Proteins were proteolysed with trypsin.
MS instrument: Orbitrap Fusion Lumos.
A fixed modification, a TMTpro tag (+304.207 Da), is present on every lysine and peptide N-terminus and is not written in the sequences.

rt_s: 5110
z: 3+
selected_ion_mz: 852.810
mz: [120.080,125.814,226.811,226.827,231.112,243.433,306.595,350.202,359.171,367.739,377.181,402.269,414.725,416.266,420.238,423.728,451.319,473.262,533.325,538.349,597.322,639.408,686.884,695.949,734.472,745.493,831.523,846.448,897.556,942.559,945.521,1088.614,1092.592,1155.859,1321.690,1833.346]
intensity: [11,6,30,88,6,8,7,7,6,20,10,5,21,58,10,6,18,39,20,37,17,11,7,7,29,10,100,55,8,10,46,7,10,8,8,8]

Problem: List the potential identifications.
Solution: {"DLPSEVFTQIYQPPVSK": "99%"}

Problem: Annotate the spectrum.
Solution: 120.080 = imm. F, 359.171 = internal-FTQ-H2O, 367.739 = y(4)++, 377.181 = internal-FTQ, 416.266 = y(5)++, 420.238 = b(1)+, 451.319 = y(1)+, 533.325 = b(2)+, 538.349 = y(2)+, 734.472 = y(4)+, 831.523 = y(5)+, 846.448 = b(5)+, 942.559 = y(6)-NH3+, 945.521 = b(6)+, 1092.592 = b(7)+, 1321.690 = b(9)+

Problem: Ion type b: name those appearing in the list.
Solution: b1, b2, b5, b6, b7 and b9.

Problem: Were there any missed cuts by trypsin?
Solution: None were missed.